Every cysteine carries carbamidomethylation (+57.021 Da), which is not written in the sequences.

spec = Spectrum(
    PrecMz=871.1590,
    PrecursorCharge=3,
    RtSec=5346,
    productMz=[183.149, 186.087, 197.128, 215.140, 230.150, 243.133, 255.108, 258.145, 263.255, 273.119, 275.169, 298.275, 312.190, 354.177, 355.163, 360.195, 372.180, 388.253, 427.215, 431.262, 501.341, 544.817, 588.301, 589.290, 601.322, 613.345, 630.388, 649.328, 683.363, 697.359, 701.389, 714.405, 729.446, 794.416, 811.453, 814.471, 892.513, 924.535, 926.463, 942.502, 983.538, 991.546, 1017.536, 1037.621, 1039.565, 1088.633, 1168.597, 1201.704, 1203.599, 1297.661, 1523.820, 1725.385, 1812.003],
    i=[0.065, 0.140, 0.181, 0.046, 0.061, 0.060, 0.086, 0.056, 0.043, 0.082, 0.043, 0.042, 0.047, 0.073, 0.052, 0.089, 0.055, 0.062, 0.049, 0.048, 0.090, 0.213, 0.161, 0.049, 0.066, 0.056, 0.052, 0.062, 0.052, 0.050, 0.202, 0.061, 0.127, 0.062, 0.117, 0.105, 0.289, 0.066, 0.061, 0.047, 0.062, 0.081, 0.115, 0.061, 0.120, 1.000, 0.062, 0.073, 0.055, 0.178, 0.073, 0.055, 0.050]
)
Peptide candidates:
1) GQSVDPITKIEELLPVYVELLQK [99%]
Calculated mass: 2610.4520 Da
Error: +1.2 ppm
Bond coverage: 13 of 22
Source protein: 5-methyltetrahydropteroyltriglutamate--homocysteine S-methyltransferase (ASPBRDRAFT_31046, A0A1L9UI03)
Protein's organism: Aspergillus brasiliensis
Measured neutral mass: 2610.455 Da
Matched peaks:
186.09	b2
197.13	int. PV
215.14	int. IT
230.15	int. TK
243.13	int. IE
255.11	b3-H2O
258.15	y2-NH3
273.12	b3
275.17	y2
312.19	int. PIT
354.18	b4-H2O
355.16	b4-NH3
388.25	y3
427.22	int. DPIT
501.34	y4
544.82	y9++
588.30	int. PVYVE
613.35	y5-NH3
630.39	y5
649.33	b12++
697.36	b7
701.39	int. PVYVEL
729.45	y6
892.51	y7
991.55	b18++
1039.57	b10
1088.63	y9
1201.70	y10
1297.66	b12
1523.82	b14

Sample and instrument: Source species: Aspergillus brasiliensis CBS 101740. Sample details: strain: CBS 101740; material: conidia; treatment: pulsed light; dose: 1.24 J/cm2. The peptides come from proteins digested with trypsin. MS used: Q Exactive HF.